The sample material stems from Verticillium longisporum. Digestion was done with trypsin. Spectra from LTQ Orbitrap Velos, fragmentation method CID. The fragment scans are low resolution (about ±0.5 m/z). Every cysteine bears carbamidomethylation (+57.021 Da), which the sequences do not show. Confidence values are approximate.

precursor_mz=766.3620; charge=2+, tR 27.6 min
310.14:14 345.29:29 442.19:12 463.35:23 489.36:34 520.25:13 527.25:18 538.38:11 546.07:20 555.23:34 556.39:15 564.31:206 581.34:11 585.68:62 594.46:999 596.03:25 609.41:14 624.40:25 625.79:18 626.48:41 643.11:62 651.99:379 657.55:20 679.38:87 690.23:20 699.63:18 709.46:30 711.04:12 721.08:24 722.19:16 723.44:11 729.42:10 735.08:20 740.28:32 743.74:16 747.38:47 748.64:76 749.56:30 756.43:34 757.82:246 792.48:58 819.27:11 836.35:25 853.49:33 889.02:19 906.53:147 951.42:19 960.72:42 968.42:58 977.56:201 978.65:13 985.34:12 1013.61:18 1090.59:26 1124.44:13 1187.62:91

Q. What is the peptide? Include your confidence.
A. NDDPIANIDTCKR
Match probability: 99%

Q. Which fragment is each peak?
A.
ion	m/z
y3	463.35
y4	564.31
y5	679.38
y6	792.48
y7	906.53
y8	977.56
y8++	489.36
y9	1090.59
y10	1187.62
y10++	594.46
y11++	651.99
y12++	709.46
b3	345.29
b5	555.23
b6	626.48
b7	740.28
b8	853.49
b9	968.42
b8-NH3	836.35
b5 isotope	556.39
y8 isotope	978.65

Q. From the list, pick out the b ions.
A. b3, b5, b6, b7, b8 and b9.